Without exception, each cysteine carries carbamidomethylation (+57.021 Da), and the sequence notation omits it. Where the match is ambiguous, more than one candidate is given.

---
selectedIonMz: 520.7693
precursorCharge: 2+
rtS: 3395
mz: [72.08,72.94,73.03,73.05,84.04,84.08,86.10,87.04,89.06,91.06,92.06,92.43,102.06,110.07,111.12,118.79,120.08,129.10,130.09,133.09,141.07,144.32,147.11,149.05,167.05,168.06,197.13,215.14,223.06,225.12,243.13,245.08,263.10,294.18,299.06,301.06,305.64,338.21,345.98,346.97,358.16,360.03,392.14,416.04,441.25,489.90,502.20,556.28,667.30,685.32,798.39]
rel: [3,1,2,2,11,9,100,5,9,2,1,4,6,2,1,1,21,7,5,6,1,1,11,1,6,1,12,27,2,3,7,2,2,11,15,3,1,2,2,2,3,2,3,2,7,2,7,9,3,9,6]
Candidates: {"ELLEDFFK": 0.99}
Calculated mass: 1039.5226 Da; Precursor mass error: +1.4 ppm; Share of listed intensity explained: 70%; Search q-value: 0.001; Neutral mass: 1039.524 Da; Residues whose order the peaks leave open: E1-L2
Peak annotations:
84.04	E-H2O immonium
84.08	K-NH3 immonium
86.10	L/I immonium
102.06	a1
120.08	F immonium
129.10	y1-H2O
130.09	y1-NH3
147.11	y1
215.14	a2
225.12	b2-H2O
243.13	b2
245.08	ED internal
263.10	DF internal
294.18	y2
338.21	b3-H2O
358.16	LED internal
392.14	EDF internal
441.25	y3
556.28	y4
667.30	y5-H2O
685.32	y5

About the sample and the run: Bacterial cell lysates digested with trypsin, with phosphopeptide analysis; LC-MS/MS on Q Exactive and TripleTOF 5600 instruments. Sample details: organism: Helicobacter pylori. Digestion: trypsin.